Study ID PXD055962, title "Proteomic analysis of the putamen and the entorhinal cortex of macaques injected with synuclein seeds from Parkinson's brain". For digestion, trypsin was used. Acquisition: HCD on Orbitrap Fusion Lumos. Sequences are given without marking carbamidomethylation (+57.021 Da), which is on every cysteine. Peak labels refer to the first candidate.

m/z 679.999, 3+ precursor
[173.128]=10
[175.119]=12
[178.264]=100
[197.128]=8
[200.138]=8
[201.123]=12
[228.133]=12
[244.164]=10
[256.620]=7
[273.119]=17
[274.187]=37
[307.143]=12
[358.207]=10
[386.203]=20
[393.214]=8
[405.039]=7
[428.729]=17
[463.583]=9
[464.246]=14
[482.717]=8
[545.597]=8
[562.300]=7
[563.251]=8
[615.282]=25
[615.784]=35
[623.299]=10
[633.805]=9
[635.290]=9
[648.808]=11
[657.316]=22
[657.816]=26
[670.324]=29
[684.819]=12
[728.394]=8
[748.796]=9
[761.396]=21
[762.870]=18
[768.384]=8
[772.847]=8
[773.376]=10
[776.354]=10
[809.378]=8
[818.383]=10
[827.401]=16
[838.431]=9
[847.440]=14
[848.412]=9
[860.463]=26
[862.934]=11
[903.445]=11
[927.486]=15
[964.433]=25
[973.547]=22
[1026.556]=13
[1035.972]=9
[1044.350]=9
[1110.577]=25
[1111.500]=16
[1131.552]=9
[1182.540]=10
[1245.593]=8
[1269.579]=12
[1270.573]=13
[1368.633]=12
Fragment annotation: 173.128: a(2); 175.119: y(1); 201.123: b(2); 273.119: internal SNA; 358.207: a(4); 386.203: b(4); 482.717: y(8) 2+; 635.290: y(11) 2+; 684.819: y(12) 2+; 762.870: y(14) 2+; 776.354: y(6); 818.383: y(15)-NH3 2+; 838.431: b(9)-H2O; 927.486: b(10); 964.433: y(8); 1111.500: y(9); 1182.540: y(10); 1269.579: y(11); 1270.573: y(11) isotope; 1368.633: y(12)
Suggested sequence: LSNAQGVVSAFSTMM[+15.9949]SVHR (confidence 50%); else LSNAQGVVSAFSTM[+15.9949]MSVHR (confidence 45%)
Measured neutral mass: 2036.975 Da